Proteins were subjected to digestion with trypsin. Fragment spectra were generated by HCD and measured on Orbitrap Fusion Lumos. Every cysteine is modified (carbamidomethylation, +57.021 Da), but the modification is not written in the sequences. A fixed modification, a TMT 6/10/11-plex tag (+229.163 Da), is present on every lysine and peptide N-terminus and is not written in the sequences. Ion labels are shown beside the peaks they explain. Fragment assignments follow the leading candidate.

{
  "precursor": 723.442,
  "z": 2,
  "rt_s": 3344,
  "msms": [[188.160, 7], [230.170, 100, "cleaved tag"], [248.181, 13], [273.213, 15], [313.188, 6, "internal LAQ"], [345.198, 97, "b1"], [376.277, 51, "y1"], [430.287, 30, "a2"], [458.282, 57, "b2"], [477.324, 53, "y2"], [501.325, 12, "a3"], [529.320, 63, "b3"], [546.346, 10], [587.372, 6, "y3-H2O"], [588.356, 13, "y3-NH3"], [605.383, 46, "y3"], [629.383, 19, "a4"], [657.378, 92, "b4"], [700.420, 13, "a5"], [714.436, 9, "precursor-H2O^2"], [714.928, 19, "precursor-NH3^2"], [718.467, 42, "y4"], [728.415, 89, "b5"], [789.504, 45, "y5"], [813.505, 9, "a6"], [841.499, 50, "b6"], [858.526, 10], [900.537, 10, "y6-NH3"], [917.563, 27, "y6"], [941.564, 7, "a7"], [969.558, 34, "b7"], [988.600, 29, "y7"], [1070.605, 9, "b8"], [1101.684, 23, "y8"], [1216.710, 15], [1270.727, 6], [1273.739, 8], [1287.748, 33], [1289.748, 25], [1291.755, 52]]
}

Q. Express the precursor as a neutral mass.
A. Taking the proton mass 1.00728 off the m/z and then multiplying by 2 gives 1444.869 Da.

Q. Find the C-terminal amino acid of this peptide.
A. K (lysine).

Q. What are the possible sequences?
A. DLAQALQTK
Conf.: confident